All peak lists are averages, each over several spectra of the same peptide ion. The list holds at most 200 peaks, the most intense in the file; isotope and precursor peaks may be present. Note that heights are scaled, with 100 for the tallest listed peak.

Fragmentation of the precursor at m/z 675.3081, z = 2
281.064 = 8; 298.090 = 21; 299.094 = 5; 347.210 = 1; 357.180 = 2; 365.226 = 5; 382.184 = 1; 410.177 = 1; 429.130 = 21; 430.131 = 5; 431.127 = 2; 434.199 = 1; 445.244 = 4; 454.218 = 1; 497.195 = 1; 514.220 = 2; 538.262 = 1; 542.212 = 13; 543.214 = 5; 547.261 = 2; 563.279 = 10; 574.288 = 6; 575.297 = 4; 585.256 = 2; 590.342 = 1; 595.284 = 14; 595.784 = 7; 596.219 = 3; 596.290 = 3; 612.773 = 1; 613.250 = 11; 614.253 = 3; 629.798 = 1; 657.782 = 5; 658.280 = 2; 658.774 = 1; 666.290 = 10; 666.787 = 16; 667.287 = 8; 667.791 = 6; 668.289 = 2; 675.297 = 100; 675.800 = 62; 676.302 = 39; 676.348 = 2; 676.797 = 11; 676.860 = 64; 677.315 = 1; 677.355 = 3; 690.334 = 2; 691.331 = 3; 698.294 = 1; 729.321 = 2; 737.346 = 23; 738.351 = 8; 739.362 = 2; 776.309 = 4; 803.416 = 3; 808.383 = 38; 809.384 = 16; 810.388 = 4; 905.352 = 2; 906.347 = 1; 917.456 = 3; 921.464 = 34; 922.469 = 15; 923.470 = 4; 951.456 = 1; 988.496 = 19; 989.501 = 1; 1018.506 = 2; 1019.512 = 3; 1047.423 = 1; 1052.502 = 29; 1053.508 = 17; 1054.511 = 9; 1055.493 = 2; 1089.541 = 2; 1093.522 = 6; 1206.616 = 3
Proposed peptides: {"C(+57.02)HMLAYEAAGAR": "99%"}
Theoretical neutral mass: 1348.6016 Da; Share of listed intensity explained: 78%; Cleavages seen: 8 of 11; Order taken from the database: G10-R12
Ion assignments: b2 at 298.090, b2 isotope at 299.094, y4-NH3 at 357.180, int HML at 382.184, b3 at 429.130, b3 isotope at 430.131, b3 2nd isotope at 431.127, y5 at 445.244, a4 at 514.220, b4 at 542.212, b4 isotope at 543.214, y6 at 574.288, y6 isotope at 575.297, a5 at 585.256, y11 2+ at 595.284, y11 2+ isotope at 595.784, y11 2+ 2nd isotope at 596.290, b5 at 613.250, b5 isotope at 614.253, prec-H2O 2+ at 666.290, prec-NH3 2+ at 666.787, prec-NH3 2+ isotope at 667.287, prec-NH3 2+ 2nd isotope at 667.791, prec-NH3 2+ 3rd isotope at 668.289, prec 2+ at 675.297, prec 2+ isotope at 675.800, prec 2+ 2nd isotope at 676.302, prec 2+ 3rd isotope at 676.797, y7 at 737.346, y7 isotope at 738.351, y7 2nd isotope at 739.362, b6 at 776.309, y8 at 808.383, y8 isotope at 809.384, y8 2nd isotope at 810.388, b7 at 905.352, b7 isotope at 906.347, y9 at 921.464, y9 isotope at 922.469, y9 2nd isotope at 923.470, b9 at 1047.423, y10 at 1052.502, y10 isotope at 1053.508, y10 2nd isotope at 1054.511

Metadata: Taxonomy: Zea mays. The experiment used CID for fragmentation.